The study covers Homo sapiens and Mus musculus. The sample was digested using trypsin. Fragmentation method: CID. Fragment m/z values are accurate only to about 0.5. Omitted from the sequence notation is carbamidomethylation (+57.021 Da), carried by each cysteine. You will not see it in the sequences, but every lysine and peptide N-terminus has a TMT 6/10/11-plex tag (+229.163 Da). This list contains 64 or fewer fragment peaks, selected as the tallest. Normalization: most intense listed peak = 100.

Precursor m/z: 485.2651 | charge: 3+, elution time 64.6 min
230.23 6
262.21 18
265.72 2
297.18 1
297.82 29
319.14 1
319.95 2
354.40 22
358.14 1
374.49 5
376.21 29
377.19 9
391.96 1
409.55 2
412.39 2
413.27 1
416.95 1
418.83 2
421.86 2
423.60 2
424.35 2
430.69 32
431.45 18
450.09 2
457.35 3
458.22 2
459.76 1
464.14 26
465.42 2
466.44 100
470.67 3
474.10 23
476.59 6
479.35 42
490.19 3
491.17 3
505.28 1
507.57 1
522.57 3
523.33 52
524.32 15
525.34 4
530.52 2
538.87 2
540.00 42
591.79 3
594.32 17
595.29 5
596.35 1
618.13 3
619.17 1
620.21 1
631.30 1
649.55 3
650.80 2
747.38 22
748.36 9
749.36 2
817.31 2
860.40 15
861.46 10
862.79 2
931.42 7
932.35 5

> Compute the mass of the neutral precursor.
Taking the proton mass 1.00728 off the m/z and then multiplying by 3 gives 1452.773 Da.

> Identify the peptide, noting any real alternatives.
{"QEMELAM(ox)K": "near certain"}

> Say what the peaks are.
ion	m/z
b6 2+	466.44
y2	523.33
parent-H2O 3+	479.35
b7 2+	540.00
b5 2+	430.69
y1	376.21
y3 2+	297.82
b4	747.38
y4 2+	354.40
y2 2+	262.21
y3	594.32
y2 iso1	524.32
b5	860.40
b5 iso1	861.46
b4 iso1	748.36
y1 iso1	377.19
b6	931.42
y3 iso1	595.29
b6 iso1	932.35
b3	618.13
b6-H2O 2+	457.35
b3 iso1	619.17

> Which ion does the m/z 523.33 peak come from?
m/z 523.33 is assigned as y2, that is, the last 2 residues (MK), charge 1+.

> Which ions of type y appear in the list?
y1, y2, y3 and y4.

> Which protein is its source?
Protein RUFY3 (RUFY3, Q7L099, Homo sapiens), residues 371 to 378; number of other genes with the same peptide: 1.